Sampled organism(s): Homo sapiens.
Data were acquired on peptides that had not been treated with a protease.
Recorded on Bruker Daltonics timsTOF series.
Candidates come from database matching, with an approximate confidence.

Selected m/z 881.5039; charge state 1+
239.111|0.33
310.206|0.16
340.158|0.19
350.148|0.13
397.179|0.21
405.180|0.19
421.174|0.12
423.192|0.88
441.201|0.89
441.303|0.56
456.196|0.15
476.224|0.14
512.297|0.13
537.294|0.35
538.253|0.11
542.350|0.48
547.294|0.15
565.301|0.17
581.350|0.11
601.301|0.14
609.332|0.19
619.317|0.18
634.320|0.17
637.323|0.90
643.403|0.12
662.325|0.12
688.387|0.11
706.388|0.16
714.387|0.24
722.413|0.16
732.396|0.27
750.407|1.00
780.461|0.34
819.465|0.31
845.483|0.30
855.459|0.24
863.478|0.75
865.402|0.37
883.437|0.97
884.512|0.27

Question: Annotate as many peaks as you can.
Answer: 441.303 = y4 | 542.350 = y5 | 643.403 = y6 | 780.461 = y7 | 239.111 = b2 | 340.158 = b3 | 441.201 = b4 | 538.253 = b5 | 637.323 = b6 | 750.407 = b7 | 423.192 = b4-H2O | 619.317 = b6-H2O | 732.396 = b7-H2O | 609.332 = a6 | 722.413 = a7 | 310.206 = int(PVL)

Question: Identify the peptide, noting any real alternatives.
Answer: THTTPVLL 0.99

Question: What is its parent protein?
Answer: 26S proteasome non-ATPase regulatory subunit 2 (PSMD2, Q13200), residues 867 to 874.

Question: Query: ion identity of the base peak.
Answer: The ion b7 accounts for m/z 750.407: the first 7 residues (THTTPVL), charge 1+.